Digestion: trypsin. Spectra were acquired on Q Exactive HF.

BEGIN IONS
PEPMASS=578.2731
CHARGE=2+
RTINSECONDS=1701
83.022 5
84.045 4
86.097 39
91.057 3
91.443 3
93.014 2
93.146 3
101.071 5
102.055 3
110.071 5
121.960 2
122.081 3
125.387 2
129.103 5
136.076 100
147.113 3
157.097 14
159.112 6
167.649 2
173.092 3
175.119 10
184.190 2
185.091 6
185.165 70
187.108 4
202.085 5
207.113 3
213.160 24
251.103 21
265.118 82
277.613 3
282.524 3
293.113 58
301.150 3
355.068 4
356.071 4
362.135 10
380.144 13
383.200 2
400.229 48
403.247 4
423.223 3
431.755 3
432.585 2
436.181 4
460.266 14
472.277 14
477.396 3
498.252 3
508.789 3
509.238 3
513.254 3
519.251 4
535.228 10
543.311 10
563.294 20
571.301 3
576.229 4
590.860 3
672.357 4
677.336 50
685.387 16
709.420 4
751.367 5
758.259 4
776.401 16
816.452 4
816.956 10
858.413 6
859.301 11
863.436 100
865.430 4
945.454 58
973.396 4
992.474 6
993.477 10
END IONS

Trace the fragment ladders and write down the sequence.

The precursor ion (m/z 578.2731, charge 2+) has a neutral mass of 1154.532 Da.

y series, C-terminal residue first, counted from water plus a proton (19.018):
y1 175.119: +156.101 = R
y3 400.229: +225.110 = tentatively P + Q, order unknown
y4 563.294: +163.065 = Y
y5 677.336: +114.042 = N
y6 776.401: +99.065 = V
y7 863.436: +87.035 = S
y8 992.474: +129.038 = E
Going from the last y ion to the whole peptide (MH+): 163.06 = Y

Starting from a proton (1.007), the b series reads from the N-terminus:
b2 293.113: +292.106 = tentatively E + Y, order unknown
b3 380.144: +87.031 = S

Reading, N- to C-terminus: YESVNY(225.110 Da)R (unresolved stretches are given as masses).

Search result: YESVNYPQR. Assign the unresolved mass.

- PQ: calculated 225.111, observed 225.110
Peptide mass: 1154.536 Da (calculated).

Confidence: 0.99
Explained peaks: 84.045 = imm. E-18; 101.071 = imm. Q; 102.055 = imm. E; 136.076 = imm. Y; 159.112 = int. SV-28; 175.119 = y1; 187.108 = int. SV; 265.118 = a2; 293.113 = b2; 301.150 = int. SVN; 362.135 = b3-18; 380.144 = b3; 383.200 = y3-17; 400.229 = y3; 563.294 = y4; 576.229 = b5-17; 677.336 = y5; 776.401 = y6; 863.436 = y7; 992.474 = y8